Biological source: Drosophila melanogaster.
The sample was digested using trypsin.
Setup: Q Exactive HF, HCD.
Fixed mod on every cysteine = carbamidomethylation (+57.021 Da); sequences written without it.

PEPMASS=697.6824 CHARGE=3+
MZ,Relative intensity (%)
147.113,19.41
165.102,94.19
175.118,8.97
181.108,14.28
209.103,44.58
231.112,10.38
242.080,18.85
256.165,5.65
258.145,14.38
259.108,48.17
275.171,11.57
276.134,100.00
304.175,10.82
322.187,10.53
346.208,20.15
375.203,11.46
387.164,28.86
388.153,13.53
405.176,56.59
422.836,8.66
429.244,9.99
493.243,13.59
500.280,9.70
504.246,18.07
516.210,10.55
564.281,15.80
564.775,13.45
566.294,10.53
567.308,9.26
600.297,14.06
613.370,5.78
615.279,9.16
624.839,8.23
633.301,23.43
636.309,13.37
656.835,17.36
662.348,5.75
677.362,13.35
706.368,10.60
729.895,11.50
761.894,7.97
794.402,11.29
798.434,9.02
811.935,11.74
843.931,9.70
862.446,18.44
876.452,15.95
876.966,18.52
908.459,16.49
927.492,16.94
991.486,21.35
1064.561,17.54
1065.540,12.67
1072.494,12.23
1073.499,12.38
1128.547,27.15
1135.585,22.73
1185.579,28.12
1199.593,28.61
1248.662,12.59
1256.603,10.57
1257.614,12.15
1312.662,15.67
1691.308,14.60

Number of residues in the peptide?
18 residues long.

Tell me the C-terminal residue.
Lysine, K.

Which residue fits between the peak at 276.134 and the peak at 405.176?
Peak-to-peak difference 129.042; matches glutamate (E), residue mass 129.043.

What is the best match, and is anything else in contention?
FQEFQVIAHENALAM[Oxidation]AQK
Est. probability: 99%

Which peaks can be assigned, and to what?
147.113: y1 | 181.108: int AH-CO | 209.103: int AH | 256.165: int ALA | 258.145: y2-NH3 | 259.108: b2-NH3 | 275.171: y2 | 276.134: b2 | 322.187: int IAH | 346.208: y3 | 375.203: int FQV | 387.164: b3-H2O | 388.153: b3-NH3 | 405.176: b3 | 429.244: y4-CH4SO | 493.243: y4 | 500.280: y5-CH4SO | 504.246: int EFQV | 564.281: y5 | 564.775: y10^2+ | 600.297: y11^2+ | 613.370: y6-CH4SO | 624.839: y12-CH4SO^2+ | 656.835: y12^2+ | 677.362: y6 | 706.368: y13^2+ | 761.894: y14-NH3^2+ | 811.935: y15-CH4SO^2+ | 843.931: y15^2+ | 862.446: y8 | 876.452: y16-CH4SO^2+ | 908.459: y16^2+ | 927.492: y9-CH4SO | 991.486: y9 | 1128.547: y10 | 1135.585: y11-CH4SO | 1199.593: y11 | 1248.662: y12-CH4SO | 1312.662: y12

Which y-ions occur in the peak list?
y1, y2, y3, y4, y5, y6, y8, y9, y10, y11, y12, y13, y15 and y16.

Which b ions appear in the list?
b2 and b3.

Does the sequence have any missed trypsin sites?
Missed cleavages: none.

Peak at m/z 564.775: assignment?
m/z 564.775 corresponds to y10^2+, i.e. the last 10 residues (HENALAMAQK), charge 2+.